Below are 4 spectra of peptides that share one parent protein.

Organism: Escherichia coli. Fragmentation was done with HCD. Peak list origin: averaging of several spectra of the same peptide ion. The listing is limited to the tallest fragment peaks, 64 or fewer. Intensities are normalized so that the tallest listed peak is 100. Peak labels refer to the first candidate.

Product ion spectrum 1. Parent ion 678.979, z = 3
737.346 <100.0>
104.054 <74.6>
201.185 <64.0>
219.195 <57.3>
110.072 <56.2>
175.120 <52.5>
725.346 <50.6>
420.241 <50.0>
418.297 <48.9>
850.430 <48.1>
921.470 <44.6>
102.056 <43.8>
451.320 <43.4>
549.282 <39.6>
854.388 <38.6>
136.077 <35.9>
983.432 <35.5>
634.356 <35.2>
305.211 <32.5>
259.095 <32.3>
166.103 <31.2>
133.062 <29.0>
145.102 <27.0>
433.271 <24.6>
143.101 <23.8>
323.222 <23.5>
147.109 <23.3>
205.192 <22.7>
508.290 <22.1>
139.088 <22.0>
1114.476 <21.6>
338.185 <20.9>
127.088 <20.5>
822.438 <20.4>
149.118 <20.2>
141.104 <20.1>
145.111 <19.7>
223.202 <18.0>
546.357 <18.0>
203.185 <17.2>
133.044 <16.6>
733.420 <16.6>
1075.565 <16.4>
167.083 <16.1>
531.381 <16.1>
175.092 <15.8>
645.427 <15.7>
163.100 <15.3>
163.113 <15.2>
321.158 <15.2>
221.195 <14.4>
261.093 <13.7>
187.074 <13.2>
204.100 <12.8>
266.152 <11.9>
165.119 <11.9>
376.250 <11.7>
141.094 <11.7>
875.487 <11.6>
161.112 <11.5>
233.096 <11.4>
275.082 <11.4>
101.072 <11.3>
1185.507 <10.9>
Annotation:
y1 +R: 175.120
y2 +Y: 338.185
y4 +GI: 508.290
y6 +GC(+57.02): 725.346
y7 +E: 854.388
y8 +E: 983.432
y9 +M: 1114.476
y10 +A: 1185.507
b1 +(+304.21)-D: 420.241
b2 +E: 549.282
b4 +MG: 737.346
b5 +L: 850.430
b6 +A: 921.470
y2-NH3: 321.158
a5: 822.438
int. GC(+57.02)G: 275.082
imm. E: 102.056
imm. M: 104.054
imm. C(cam): 133.044
imm. Y: 136.077
cleaved tag: 305.211
Sequence: (+304.21)-DEMGLAMEEGC(+57.02)GIYR - firm

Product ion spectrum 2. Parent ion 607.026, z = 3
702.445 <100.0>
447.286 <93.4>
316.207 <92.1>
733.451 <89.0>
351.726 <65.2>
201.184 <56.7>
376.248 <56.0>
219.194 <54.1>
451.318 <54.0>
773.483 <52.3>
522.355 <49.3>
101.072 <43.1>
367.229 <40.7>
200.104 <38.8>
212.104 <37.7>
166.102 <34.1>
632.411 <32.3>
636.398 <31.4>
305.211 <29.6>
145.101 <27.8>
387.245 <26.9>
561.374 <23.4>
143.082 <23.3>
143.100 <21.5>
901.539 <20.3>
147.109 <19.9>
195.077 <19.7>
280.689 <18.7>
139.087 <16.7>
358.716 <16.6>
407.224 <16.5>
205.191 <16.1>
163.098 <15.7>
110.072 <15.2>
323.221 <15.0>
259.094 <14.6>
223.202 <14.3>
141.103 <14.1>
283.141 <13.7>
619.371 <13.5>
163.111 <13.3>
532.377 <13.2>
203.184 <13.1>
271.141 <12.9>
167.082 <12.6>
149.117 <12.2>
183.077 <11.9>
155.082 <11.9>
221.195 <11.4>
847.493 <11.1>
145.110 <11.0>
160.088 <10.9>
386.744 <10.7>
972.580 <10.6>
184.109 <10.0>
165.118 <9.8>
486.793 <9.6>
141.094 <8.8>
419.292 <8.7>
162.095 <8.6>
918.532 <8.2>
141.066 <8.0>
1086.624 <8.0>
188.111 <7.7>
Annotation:
y1 +K(+304.21): 451.318
y2 +A: 522.355
y3 +N: 636.398
y4 +P: 733.451
y4++: 367.229
y5 +N: 847.493
y6 +A: 918.532
b1 +(+304.21)-A: 376.248
b2 +A: 447.286
b5 +IAA: 702.445
b6 +A: 773.483
b7 +Q: 901.539
b8 +A: 972.580
b9 +N: 1086.624
y3-NH3: 619.371
y4-NH3++: 358.716
a2: 419.292
a3: 532.377
int. AA: 143.082
int. NP-CO: 184.109
int. AQ: 200.104
int. NP: 212.104
int. AAQ: 271.141
int. ANP: 283.141
imm. Q: 101.072
cleaved tag: 305.211
Sequence: (+304.21)-AAIAAAQANPNAK(+304.21) - firm

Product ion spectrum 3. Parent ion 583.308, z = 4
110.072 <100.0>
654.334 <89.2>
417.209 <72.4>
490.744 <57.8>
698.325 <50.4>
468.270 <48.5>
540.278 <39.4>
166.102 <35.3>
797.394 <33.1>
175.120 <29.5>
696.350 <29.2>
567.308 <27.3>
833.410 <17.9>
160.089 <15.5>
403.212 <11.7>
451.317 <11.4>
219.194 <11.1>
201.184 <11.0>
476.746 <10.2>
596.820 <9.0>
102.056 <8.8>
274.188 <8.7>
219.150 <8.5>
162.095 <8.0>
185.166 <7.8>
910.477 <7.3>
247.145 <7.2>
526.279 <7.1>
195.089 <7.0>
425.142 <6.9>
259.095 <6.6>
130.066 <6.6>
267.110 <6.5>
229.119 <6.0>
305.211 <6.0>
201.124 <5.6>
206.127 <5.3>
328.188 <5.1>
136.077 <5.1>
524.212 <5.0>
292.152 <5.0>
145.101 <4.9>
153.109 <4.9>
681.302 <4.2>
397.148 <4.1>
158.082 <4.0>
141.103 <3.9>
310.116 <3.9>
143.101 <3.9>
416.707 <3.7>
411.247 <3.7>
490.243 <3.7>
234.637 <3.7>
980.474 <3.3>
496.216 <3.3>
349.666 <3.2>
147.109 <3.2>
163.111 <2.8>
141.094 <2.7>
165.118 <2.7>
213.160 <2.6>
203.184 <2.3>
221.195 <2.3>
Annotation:
y1 +R: 175.120
y2 +V: 274.188
y3 +H: 411.247
y3++: 206.127
y4 +G: 468.270
y4++: 234.637
y5++ +D: 292.152
y6 +D: 698.325
y6++: 349.666
y7 +V: 797.394
y8 +L: 910.477
b2 +(+304.21)-FD: 567.308
b3 +E: 696.350
b4 +H: 833.410
b4++: 417.209
b5 +F: 980.474
b5++: 490.744
b6++ +V: 540.278
b7++ +L: 596.820
b8++ +D: 654.334
y6-NH3: 681.302
int. VL-CO: 185.166
int. GH: 195.089
int. LD-CO: 201.124
int. VL: 213.160
int. FV-CO: 219.150
int. LD: 229.119
int. FV: 247.145
int. EH: 267.110
int. DGH: 310.116
int. VLD: 328.188
int. DDGH: 425.142
imm. E: 102.056
imm. H: 110.072
cleaved tag: 305.211
Sequence: (+304.21)-FDEHFVLDILVDDGHVR - firm

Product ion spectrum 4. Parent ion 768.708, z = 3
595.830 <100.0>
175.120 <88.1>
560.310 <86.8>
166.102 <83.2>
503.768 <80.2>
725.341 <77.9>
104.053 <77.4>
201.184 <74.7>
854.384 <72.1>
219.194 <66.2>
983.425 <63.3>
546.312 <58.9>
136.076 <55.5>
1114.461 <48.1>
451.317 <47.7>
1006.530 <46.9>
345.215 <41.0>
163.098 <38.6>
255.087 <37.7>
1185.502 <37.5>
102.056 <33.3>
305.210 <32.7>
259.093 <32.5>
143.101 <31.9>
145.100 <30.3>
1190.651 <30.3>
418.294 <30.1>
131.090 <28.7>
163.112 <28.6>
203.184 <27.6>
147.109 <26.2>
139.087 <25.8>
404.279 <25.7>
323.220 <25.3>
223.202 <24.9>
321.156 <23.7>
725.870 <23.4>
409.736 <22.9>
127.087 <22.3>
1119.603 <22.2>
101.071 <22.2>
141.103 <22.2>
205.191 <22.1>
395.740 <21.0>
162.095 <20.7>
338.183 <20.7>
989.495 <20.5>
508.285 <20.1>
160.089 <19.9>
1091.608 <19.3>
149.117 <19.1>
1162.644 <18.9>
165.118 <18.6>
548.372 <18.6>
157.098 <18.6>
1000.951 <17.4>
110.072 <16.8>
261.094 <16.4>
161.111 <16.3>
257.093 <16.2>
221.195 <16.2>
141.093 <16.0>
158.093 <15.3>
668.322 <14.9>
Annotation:
y1 +R: 175.120
y2 +Y: 338.183
y4 +GI: 508.285
y5 +C(+57.02): 668.322
y6 +G: 725.341
y7 +E: 854.384
y8 +E: 983.425
y9 +M: 1114.461
y10 +A: 1185.502
b1 +(+304.21)-I: 418.294
b3++ +RD: 345.215
b4++ +E: 409.736
b6 +MG: 1006.530
b6++: 503.768
b7 +L: 1119.603
b7++: 560.310
b8 +A: 1190.651
b8++: 595.830
b10++ +ME: 725.870
y1-NH3: 158.093
y2-NH3: 321.156
b6-NH3: 989.495
a7: 1091.608
a8: 1162.644
int. EE: 259.093
int. EM: 261.094
imm. E: 102.056
imm. M: 104.053
imm. Y: 136.076
cleaved tag: 305.210
Sequence: (+304.21)-IRDEMGLAMEEGC(+57.02)GIYR - firm

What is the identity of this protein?
Fumarate reductase flavoprotein subunit (frdA, P00363).

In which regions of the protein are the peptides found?
AAIAAAQANPNAK (20-32), FDEHFVLDILVDDGHVR (153-169), IRDEMGLAMEEGCGIYR (452-468), DEMGLAMEEGCGIYR (454-468).

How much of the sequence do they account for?
Residues covered: 47; residues in the protein: 602; coverage: 8%.